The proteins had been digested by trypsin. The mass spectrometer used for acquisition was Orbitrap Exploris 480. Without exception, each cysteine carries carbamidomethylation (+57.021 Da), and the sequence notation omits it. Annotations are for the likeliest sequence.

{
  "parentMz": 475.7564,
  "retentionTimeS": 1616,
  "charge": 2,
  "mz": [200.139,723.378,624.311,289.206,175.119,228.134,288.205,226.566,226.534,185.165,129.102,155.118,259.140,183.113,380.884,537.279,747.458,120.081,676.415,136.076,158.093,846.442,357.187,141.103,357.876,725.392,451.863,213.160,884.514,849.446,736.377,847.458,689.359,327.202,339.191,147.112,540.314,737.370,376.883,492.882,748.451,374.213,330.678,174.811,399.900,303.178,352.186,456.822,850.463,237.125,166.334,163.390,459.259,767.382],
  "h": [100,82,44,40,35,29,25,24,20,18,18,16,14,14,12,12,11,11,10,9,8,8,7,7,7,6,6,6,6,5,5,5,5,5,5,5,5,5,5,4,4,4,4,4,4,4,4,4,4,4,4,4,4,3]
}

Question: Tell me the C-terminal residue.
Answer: Residue: arginine (R).

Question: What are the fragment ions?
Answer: a2 200.139, y7 723.378, y6 624.311, y1 175.119, b2 228.134, internal-IV-CO 185.165, y5 537.279, Imm-Y 136.076, y1-NH3 158.093, y4-NH3 357.187, internal-IV 213.160, b3 327.202, y4 374.213, y3 303.178

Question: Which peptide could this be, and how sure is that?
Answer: NIVSYAGAR (prob. 0.99)

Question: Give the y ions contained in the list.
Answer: y1, y3, y4, y5, y6 and y7.

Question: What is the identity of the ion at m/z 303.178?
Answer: Ion y3 is the peak at m/z 303.178: the last 3 residues (GAR), charge 1+.

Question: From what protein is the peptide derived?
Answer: Beta-hexosaminidase (FOMPIDRAFT_1049856, S8E6K6, Fomitopsis schrenkii), residues 253 to 261.